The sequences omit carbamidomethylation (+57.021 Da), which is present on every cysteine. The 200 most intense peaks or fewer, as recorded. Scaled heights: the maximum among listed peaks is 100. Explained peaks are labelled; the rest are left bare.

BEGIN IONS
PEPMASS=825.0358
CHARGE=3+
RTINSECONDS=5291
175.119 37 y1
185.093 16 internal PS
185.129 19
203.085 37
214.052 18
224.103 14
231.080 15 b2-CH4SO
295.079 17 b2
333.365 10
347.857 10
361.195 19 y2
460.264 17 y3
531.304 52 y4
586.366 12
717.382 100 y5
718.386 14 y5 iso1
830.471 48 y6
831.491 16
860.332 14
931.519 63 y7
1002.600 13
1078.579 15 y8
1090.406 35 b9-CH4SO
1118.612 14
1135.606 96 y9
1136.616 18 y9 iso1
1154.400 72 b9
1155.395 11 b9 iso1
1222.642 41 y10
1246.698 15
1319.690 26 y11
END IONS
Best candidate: M[Oxidation]M[Oxidation]SEERDENPSGFTLWAVWR
Assignment confidence: 99%
Mods: oxidation on M1 and oxidation on M2; Mass error: +0.7 ppm; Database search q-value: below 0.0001

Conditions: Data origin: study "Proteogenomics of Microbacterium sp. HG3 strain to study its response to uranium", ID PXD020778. The sample comes from Microbacterium sp. Peptides were produced with trypsin as the protease. Acquired on Q Exactive HF.